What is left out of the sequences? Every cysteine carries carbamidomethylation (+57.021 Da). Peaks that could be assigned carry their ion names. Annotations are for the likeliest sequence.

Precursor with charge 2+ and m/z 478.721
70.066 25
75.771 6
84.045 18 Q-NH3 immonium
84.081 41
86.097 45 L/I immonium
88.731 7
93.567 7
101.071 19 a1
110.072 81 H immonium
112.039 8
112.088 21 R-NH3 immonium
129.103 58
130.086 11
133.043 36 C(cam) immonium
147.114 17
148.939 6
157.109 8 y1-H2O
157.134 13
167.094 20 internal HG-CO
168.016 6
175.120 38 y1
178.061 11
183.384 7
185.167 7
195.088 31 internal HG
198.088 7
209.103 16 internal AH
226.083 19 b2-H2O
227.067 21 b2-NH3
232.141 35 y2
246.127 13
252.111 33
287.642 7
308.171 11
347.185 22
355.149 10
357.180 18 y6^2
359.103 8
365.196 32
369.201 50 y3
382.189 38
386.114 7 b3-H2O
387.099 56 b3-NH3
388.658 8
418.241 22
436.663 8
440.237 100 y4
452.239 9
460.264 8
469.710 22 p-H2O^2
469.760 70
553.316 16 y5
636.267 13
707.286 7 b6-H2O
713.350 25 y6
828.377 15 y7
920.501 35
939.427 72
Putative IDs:
1. QDCIAHGR (confidence 99%)
Modified residues: only the fixed ones
Elemental formula: C37H61N15O13S
Theoretical neutral mass: 955.4294 Da
Backbone bonds with an ion: 7 of 7
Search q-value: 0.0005
From protein: Homoserine kinase (thrB, A0AB37VCB7)
Taxon: Enterobacter cloacae
Residues the ladder does not order: none

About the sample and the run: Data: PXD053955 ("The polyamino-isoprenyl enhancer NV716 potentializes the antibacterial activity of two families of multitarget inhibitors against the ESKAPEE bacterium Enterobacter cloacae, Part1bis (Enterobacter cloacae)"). The sample analysed here came from Enterobacter cloacae. Conditions of this sample: strain: ATCC 23355; material: cell lysate; extract: streptavidin enrichment of click-labelled proteins. Protein cleavage by trypsin. The instrument in this experiment was Q Exactive Plus. Fragment peaks have been charge-reduced to 1+ wherever their charge could be determined.